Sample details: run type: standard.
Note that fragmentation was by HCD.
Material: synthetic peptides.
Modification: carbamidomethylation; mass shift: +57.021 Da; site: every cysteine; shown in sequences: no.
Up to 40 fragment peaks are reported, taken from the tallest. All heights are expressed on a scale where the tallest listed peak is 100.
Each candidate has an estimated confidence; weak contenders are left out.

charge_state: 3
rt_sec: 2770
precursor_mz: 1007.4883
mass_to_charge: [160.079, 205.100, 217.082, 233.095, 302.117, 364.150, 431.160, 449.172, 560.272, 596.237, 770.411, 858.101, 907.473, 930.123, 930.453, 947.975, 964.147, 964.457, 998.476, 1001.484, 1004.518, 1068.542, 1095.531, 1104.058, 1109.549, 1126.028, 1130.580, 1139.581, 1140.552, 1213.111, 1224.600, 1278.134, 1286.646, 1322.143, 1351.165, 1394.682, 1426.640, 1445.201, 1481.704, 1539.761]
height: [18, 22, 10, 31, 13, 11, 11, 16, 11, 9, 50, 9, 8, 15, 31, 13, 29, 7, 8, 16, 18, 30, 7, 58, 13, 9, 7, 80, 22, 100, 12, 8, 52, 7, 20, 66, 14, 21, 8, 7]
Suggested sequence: MTSEFFAAQLRAQISDDTTHPISYYK 99%
Modified residues: none; Chemical formula: C135H202N34O43S; Calculated monoisotopic mass: 3019.4386 Da; Mass error: +1.5 ppm; Intensity explained: 90%
Annotation: {"205.100": "a2+", "217.082": "int. SE", "233.095": "b2+", "302.117": "b3-H2O+", "364.150": "int. SEF", "431.160": "b4-H2O+", "449.172": "b4+", "560.272": "y4+", "596.237": "b5+", "770.411": "y6+", "907.473": "y7+", "930.123": "y24+++", "930.453": "y24+++ 13C", "947.975": "y16++", "998.476": "b18-NH3++", "1001.484": "precursor-H2O+++", "1004.518": "y17++", "1068.542": "y18++", "1095.531": "y19-NH3++", "1104.058": "y19++", "1109.549": "y9+", "1126.028": "b20++", "1130.580": "y20-H2O++", "1139.581": "y20++", "1213.111": "y21++", "1224.600": "y10+", "1278.134": "y22-NH3++", "1286.646": "y22++", "1351.165": "y23++", "1394.682": "y24++", "1426.640": "y12+", "1445.201": "y25++", "1481.704": "b13+", "1539.761": "y13+"}